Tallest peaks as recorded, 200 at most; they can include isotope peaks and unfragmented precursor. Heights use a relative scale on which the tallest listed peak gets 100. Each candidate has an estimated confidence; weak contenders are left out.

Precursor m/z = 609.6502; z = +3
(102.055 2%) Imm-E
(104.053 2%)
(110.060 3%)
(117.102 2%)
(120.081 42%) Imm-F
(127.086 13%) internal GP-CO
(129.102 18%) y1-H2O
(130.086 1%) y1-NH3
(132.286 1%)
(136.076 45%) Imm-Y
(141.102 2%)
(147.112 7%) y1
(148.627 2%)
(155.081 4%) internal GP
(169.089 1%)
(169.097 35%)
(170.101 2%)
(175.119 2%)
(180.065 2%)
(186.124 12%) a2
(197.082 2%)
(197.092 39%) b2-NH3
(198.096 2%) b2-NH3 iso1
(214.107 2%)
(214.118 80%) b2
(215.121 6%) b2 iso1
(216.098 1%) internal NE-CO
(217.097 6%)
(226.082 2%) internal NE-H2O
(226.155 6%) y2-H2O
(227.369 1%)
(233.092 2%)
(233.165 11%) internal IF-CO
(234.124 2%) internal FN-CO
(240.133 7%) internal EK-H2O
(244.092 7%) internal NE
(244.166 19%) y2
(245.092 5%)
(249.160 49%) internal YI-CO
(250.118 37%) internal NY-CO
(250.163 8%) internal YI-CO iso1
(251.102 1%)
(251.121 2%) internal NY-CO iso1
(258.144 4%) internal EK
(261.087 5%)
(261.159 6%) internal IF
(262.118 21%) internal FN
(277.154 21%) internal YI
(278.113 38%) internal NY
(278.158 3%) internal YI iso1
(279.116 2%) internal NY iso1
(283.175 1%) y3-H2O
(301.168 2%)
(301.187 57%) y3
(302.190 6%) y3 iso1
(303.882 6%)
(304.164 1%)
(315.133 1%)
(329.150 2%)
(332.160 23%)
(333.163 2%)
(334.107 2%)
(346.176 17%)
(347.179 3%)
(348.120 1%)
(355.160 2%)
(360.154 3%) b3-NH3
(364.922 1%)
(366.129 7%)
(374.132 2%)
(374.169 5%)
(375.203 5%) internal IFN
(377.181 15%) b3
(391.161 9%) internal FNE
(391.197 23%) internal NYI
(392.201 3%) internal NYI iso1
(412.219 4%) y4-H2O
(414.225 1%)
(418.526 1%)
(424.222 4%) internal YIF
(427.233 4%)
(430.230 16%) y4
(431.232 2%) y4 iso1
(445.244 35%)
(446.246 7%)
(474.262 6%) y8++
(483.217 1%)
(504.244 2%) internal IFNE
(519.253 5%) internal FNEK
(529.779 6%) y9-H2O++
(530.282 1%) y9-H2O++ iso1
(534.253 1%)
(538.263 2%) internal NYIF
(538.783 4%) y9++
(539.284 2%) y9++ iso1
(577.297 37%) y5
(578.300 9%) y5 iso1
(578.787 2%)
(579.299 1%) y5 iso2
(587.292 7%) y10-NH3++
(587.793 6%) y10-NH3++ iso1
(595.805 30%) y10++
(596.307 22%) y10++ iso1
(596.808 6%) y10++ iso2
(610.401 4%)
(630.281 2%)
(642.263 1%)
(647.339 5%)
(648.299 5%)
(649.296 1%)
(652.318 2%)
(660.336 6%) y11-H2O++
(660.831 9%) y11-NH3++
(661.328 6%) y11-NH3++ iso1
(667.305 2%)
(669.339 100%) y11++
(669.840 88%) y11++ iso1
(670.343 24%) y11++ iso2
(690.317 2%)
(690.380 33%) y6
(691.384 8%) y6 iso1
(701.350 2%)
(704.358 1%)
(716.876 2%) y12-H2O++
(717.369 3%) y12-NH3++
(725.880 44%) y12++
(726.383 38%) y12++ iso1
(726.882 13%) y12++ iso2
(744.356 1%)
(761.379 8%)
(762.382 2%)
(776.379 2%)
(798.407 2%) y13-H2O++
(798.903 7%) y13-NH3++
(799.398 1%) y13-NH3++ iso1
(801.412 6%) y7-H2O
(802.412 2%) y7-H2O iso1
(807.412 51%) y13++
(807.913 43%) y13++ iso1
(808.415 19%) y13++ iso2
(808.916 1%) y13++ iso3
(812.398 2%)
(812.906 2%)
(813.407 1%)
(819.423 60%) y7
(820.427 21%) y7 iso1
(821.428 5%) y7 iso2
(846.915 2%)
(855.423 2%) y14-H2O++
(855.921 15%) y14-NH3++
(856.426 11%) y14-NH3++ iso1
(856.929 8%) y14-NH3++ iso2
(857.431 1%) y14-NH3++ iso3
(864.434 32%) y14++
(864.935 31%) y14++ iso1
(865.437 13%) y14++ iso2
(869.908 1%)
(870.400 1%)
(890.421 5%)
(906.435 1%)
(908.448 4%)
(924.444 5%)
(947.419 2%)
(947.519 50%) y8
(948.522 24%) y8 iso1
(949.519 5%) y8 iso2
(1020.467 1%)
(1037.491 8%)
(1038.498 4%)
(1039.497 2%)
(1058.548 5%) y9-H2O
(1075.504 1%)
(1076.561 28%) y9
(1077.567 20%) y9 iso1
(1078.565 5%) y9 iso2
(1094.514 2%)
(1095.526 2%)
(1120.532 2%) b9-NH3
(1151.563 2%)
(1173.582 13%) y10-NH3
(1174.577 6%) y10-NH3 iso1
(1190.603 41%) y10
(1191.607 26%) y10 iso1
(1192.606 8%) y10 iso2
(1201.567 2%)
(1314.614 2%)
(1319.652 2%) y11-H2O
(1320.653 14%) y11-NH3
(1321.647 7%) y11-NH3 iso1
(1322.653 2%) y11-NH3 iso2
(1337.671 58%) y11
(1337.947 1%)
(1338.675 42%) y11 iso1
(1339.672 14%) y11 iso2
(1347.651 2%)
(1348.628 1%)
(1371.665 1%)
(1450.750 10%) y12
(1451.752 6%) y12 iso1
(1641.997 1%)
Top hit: VNYIFNEKEIFEGPK (99%)
Calculated monoisotopic mass: 1825.9251 Da
Intensity explained: 86%
Backbone bonds with an ion: 14 of 14
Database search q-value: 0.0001
Taxon: Homo sapiens

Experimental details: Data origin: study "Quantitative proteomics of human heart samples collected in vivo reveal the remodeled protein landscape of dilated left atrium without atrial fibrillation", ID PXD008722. Sample species: Homo sapiens. Conditions of this sample: material: right atrium biopsy; clinical group: mitral valve regurgitation; fraction: 10. The digestion used trypsin. Acquisition: HCD on Q Exactive.